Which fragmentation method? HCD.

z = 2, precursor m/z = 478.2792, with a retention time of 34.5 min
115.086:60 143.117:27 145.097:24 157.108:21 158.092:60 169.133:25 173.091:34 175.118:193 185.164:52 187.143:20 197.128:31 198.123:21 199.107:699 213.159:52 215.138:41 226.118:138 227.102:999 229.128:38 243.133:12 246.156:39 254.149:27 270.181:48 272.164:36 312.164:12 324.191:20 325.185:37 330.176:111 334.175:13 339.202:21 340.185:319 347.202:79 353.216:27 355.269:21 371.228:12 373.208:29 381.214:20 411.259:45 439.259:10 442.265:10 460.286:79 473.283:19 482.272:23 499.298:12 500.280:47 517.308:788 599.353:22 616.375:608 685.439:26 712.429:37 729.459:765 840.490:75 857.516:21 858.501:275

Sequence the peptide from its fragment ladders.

Precursor at m/z 478.2792 and 2+, hence neutral mass 954.544 Da.

Beginning at water plus a proton (19.018), read the y ions from the C-terminus:
y1 175.118: +156.100 = R
y2 246.156: +71.038 = A
y3 347.202: +101.046 = T
y4 460.286: +113.084 = L/I
y5 517.308: +57.022 = G
y6 616.375: +99.067 = V
y7 729.459: +113.084 = L/I
y8 858.501: +129.042 = a mass that would fit E
Subtract the last y ion from the whole peptide (MH+): 97.05 = P

b ions read from the N-terminal end; the starting point is a proton (1.007):
b2 227.102: +226.095 = possibly E + P
b3 340.185: +113.083 = L/I

Reading, N- to C-terminus: P<gap 129.042>LVGLTAR (unresolved stretches are given as masses). L = Leu or Ile.

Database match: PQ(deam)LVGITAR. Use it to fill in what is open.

129.042 = Q(deam) (calculated 129.043)
Whole peptide: calculated 954.550 Da, measured 954.544.

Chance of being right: 0.99
Fragment ions:
y1+ 175.118
y2+ 246.156
y3+ 347.202
y4+ 460.286
y5+ 517.308
y6+ 616.375
y7+ 729.459
y8+ 858.501
b2+ 227.102
b3+ 340.185
y1-H2O+ 157.108
y1-NH3+ 158.092
y2-NH3+ 229.128
y3-NH3+ 330.176
y5-H2O+ 499.298
y5-NH3+ 500.280
y6-NH3+ 599.353
y7-NH3+ 712.429
y8-H2O+ 840.490
a2+ 199.107
TA-CO internal 145.097
TA internal 173.091
LV-CO internal 185.164
IT-CO internal 187.143
IT-H2O internal 197.128
LV internal 213.159
IT internal 215.138
Q(deam)L internal 243.133
LVG internal 270.181
VGIT internal 371.228